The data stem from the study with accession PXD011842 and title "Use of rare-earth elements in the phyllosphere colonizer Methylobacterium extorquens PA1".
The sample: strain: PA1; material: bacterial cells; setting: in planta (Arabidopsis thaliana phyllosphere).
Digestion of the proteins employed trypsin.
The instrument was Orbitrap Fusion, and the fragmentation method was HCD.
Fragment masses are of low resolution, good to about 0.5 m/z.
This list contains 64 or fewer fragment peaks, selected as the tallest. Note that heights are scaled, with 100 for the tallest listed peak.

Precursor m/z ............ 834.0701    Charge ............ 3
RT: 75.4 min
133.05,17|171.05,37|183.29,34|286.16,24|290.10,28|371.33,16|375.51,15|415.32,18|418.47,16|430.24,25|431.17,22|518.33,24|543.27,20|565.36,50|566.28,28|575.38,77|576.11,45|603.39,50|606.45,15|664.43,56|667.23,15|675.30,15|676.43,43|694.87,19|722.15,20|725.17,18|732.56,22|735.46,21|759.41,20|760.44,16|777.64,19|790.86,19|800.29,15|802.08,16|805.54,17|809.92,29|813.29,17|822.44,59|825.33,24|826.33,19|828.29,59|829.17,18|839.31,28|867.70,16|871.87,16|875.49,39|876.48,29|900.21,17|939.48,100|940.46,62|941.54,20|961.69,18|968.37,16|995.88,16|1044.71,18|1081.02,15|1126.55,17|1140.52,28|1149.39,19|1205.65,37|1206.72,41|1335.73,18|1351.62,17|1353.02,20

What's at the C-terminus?
Arginine, symbol R.

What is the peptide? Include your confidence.
VADAFVVHEDGPNPIGM(+15.99)AVFGADR (confidence 0.99)

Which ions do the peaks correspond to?
| m/z | ion |
|---|---|
| 171.05 | b2 |
| 286.16 | b3 |
| 290.10 | y2 |
| 418.47 | y4 |
| 565.36 | y5 |
| 575.38 | y11++ or a6 |
| 603.39 | b6 |
| 664.43 | y6 |
| 676.43 | b13++ |
| 725.17 | b14++ |
| 735.46 | y7 |
| 777.64 | y22+++ |
| 809.92 | b16++ |
| 828.29 | precursor-H2O+++ |
| 839.31 | b8 |
| 900.21 | y17++ |
| 939.48 | y9 |
| 940.46 | y9 isotope |
| 968.37 | b9 or b19++ |
| 1140.52 | b11 |
| 1149.39 | y11 |
| 1351.62 | b13 |